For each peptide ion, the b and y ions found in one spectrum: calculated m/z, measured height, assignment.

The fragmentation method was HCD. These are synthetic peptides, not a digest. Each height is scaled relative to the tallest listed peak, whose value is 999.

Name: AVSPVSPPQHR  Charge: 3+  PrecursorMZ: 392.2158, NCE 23
171.113 : 400 "b2"
175.119 : 60 "y1"
258.145 : 140 "b3"
269.148 : 10 "y4++"
312.178 : 50 "y2"
317.675 : 290 "y5++"
361.191 : 240 "y6++"
410.725 : 100 "y7++"
440.236 : 30 "y3"
459.251 : 569 "y8++"
502.767 : 999 "y9++"
537.289 : 170 "y4"
552.301 : 20 "y10++"
634.342 : 669 "y5"
721.374 : 679 "y6"
820.442 : 160 "y7"

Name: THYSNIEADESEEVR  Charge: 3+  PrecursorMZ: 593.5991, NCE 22
175.119 : 160 "y1"
239.114 : 130 "b2"
274.187 : 160 "y2"
302.130 : 40 "b5++"
310.156 : 60 "y5++"
358.672 : 200 "b6++"
374.677 : 70 "y6++"
402.177 : 40 "b3"
403.230 : 220 "y3"
423.193 : 569 "b7++"
432.191 : 100 "y7++"
458.712 : 300 "b8++"
467.709 : 210 "y8++"
489.209 : 20 "b4"
516.225 : 200 "b9++"
532.273 : 320 "y4"
580.746 : 130 "b10++"
603.252 : 609 "b5"
619.305 : 989 "y5"
624.262 : 100 "b11++"
716.336 : 999 "b6"
748.347 : 480 "y6"
753.305 : 40 "b13++"
845.379 : 669 "b7"
863.374 : 749 "y7"
916.416 : 370 "b8"
934.411 : 989 "y8"
1031.443 : 210 "b9"
1063.454 : 180 "y9"
1160.485 : 60 "b10"

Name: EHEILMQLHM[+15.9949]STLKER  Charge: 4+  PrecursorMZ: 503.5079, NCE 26
175.119 : 105 "y1"
267.109 : 368 "b2"
273.174 : 105 "y4++"
304.162 : 105 "y2"
339.843 : 158 "y8+++"
377.538 : 105 "y9+++"
396.151 : 158 "b3"
432.257 : 210 "y3"
440.731 : 105 "y7++"
463.904 : 158 "y11+++"
501.599 : 263 "y12+++"
509.261 : 999 "y8++"
539.293 : 210 "y13+++"
545.341 : 105 "y4"
565.803 : 631 "y9++"
582.308 : 210 "y14+++"
622.320 : 421 "b5"
629.832 : 421 "y10++"
695.352 : 421 "y11++"
733.420 : 53 "y6"
751.895 : 368 "y12++"
753.360 : 158 "b6"
880.456 : 53 "y7"
881.419 : 105 "b7"

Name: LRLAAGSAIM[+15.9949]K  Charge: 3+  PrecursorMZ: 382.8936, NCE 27
147.113 : 110 "y1"
192.142 : 30 "b3++"
204.120 : 20 "y3++"
227.660 : 70 "b4++"
239.638 : 70 "y4++"
263.179 : 50 "b5++"
270.192 : 230 "b2"
283.154 : 120 "y5++"
291.690 : 20 "b6++"
294.148 : 539 "y2"
311.665 : 30 "y6++"
335.206 : 20 "b7++"
383.277 : 370 "b3"
407.232 : 659 "y3"
454.314 : 999 "b4"
478.269 : 490 "y4"
517.295 : 20 "y10++"
525.351 : 480 "b5"
565.301 : 200 "y5"
582.372 : 539 "b6"
622.323 : 300 "y6"
669.404 : 150 "b7"
693.360 : 60 "y7"
740.441 : 60 "b8"

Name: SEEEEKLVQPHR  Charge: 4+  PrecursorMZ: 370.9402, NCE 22
175.119 : 85 "y1"
205.119 : 219 "y3++"
217.082 : 268 "b2"
269.148 : 49 "y4++"
293.184 : 24 "y7+++"
312.178 : 73 "y2"
318.682 : 49 "y5++"
336.198 : 122 "y8+++"
346.124 : 24 "b3"
375.224 : 73 "y6++"
379.212 : 24 "y9+++"
409.231 : 999 "y3"
422.226 : 292 "y10+++"
439.272 : 61 "y7++"
465.241 : 24 "y11+++"
475.167 : 24 "b4"
503.793 : 73 "y8++"
537.289 : 183 "y4"
568.315 : 146 "y9++"
632.836 : 12 "y10++"
636.358 : 24 "y5"
845.389 : 49 "b7"

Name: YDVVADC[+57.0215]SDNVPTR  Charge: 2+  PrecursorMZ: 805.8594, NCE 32
175.119 : 80 "y1"
276.167 : 20 "y2"
279.098 : 719 "b2"
373.219 : 569 "y3"
378.166 : 519 "b3"
472.288 : 70 "y4"
477.234 : 50 "b4"
548.271 : 10 "b5"
586.331 : 260 "y5"
663.298 : 20 "b6"
701.358 : 80 "y6"
788.390 : 180 "y7"
948.420 : 390 "y8"
1063.447 : 529 "y9"
1134.484 : 999 "y10"
1233.553 : 340 "y11"
1332.621 : 60 "y12"
1447.648 : 20 "y13"

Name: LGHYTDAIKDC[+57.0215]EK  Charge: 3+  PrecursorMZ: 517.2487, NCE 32
147.113 : 250 "y1"
171.113 : 73 "b2"
276.155 : 88 "y2"
308.172 : 411 "b3"
340.158 : 323 "y5++"
344.158 : 59 "b6++"
379.677 : 29 "b7++"
396.700 : 147 "y6++"
432.218 : 470 "y7++"
436.186 : 338 "y3"
471.235 : 103 "b4"
489.732 : 103 "y8++"
540.255 : 308 "y9++"
551.213 : 837 "y4"
557.780 : 44 "b10++"
572.283 : 44 "b5"
621.787 : 734 "y10++"
637.795 : 29 "b11++"
679.308 : 999 "y5"
687.310 : 206 "b6"
690.317 : 176 "y11++"
702.317 : 59 "b12++"
718.827 : 264 "y12++"
758.347 : 441 "b7"
792.392 : 132 "y6"
863.429 : 88 "y7"
871.431 : 88 "b8"
978.456 : 103 "y8"
1079.504 : 103 "y9"
1242.567 : 88 "y10"

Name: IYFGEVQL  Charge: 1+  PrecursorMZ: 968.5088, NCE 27
260.160 : 390 "y2"
277.155 : 360 "b2"
359.229 : 150 "y3"
424.223 : 190 "b3"
481.245 : 160 "b4"
545.293 : 110 "y5"
610.287 : 969 "b5"
692.361 : 539 "y6"
709.356 : 999 "b6"
837.414 : 769 "b7"
855.425 : 180 "y7"

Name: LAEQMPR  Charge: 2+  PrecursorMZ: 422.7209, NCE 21
175.119 : 30 "y1"
185.128 : 539 "b2"
272.172 : 260 "y2"
314.171 : 90 "b3"
330.660 : 110 "y5++"
366.179 : 60 "y6++"
403.212 : 190 "y3"
442.230 : 40 "b4"
531.271 : 340 "y4"
573.270 : 30 "b5"
660.313 : 999 "y5"
731.350 : 539 "y6"

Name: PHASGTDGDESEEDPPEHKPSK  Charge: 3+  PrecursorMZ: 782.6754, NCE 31
234.145 : 50 "y2"
235.119 : 589 "b2"
306.156 : 80 "b3"
331.198 : 320 "y3"
393.188 : 30 "b4"
411.727 : 160 "y7++"
419.670 : 50 "b9++"
459.293 : 100 "y4"
460.253 : 999 "y8++"
484.191 : 70 "b10++"
596.352 : 60 "y5"
666.284 : 60 "b7"
690.326 : 40 "y12++"
714.263 : 50 "b14++"
725.394 : 30 "y6"
822.447 : 160 "y7"
838.333 : 100 "b9"
840.871 : 50 "y15++"
919.500 : 699 "y8"
967.375 : 70 "b10"
1020.935 : 50 "y19++"
1034.526 : 40 "y9"
1056.454 : 120 "y20++"
1163.569 : 40 "y10"
1183.450 : 50 "b12"
1312.492 : 50 "b13"
1427.519 : 300 "b14"

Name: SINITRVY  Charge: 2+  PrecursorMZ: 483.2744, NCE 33
182.081 : 70 "y1"
201.123 : 160 "b2"
281.150 : 20 "y2"
315.166 : 90 "b3"
437.251 : 50 "y3"
538.298 : 360 "y4"
651.382 : 200 "y5"
685.399 : 30 "b6"
765.425 : 999 "y6"
784.468 : 10 "b7"

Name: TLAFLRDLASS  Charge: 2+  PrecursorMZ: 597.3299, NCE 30
106.050 : 90 "y1"
193.082 : 400 "y2"
215.139 : 779 "b2"
264.119 : 30 "y3"
286.176 : 260 "b3"
409.232 : 20 "b7++"
433.245 : 30 "b4"
465.774 : 20 "b8++"
501.293 : 20 "b9++"
648.331 : 110 "y6"
702.430 : 30 "b6"
761.415 : 190 "y7"
817.457 : 90 "b7"
908.484 : 350 "y8"
930.541 : 140 "b8"
979.521 : 999 "y9"
1001.578 : 350 "b9"
1088.610 : 40 "b10"
1092.605 : 20 "y10"

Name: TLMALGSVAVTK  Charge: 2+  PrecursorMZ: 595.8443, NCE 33
147.113 : 50 "y1"
215.139 : 999 "b2"
248.160 : 190 "y2"
346.180 : 280 "b3"
347.229 : 120 "y3"
387.740 : 20 "y8++"
417.217 : 170 "b4"
418.266 : 170 "y4"
488.778 : 20 "y10++"
517.334 : 60 "y5"
530.301 : 20 "b5"
604.366 : 90 "y6"
661.388 : 689 "y7"
774.472 : 430 "y8"
845.509 : 450 "y9"
976.550 : 509 "y10"

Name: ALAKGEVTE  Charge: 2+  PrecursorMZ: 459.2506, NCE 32
148.060 : 999 "y1"
185.128 : 280 "b2"
249.108 : 549 "y2"
256.166 : 70 "b3"
384.261 : 30 "b4"
385.724 : 10 "b8++"
441.282 : 40 "b5"
570.325 : 370 "b6"
662.336 : 120 "y6"
669.393 : 320 "b7"
733.373 : 290 "y7"
770.441 : 50 "b8"
846.457 : 20 "y8"